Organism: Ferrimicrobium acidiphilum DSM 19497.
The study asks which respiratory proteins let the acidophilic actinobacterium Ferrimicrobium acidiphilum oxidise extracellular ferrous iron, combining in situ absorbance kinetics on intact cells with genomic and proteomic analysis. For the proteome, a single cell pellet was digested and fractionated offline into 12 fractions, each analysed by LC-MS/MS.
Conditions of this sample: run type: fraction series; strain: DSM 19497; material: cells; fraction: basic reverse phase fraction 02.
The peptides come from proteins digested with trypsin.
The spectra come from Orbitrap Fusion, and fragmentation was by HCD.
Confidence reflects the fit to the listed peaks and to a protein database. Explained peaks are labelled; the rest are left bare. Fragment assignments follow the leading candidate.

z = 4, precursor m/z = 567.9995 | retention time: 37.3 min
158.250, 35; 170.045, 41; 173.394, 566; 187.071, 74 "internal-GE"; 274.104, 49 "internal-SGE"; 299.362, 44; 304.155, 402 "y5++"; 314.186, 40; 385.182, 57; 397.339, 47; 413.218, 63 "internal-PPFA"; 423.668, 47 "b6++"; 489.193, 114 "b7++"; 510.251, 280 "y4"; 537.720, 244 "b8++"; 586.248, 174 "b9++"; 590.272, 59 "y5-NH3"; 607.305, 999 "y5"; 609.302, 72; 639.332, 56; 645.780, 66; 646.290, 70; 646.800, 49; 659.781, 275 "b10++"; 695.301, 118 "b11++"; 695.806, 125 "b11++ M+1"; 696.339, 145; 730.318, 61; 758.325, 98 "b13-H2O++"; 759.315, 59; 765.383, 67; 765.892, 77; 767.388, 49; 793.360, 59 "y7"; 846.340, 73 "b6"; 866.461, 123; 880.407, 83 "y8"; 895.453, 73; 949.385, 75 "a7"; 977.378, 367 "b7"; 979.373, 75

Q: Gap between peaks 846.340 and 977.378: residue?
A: The distance between the peaks is 131.038, which fits the residue mass of methionine (M), 131.040.

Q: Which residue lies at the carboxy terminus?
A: It is arginine (R).

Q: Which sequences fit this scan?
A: {"YMHHYNMPPFASGEPGFMR": "99%"}

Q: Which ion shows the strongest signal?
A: Peak at m/z 607.305, assigned y5: the last 5 residues (PGFMR), charge 1+.

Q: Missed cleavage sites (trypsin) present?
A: No site was missed.

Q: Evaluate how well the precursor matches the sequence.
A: The calculated value is m/z 567.9999, and the resulting error is -0.6 ppm.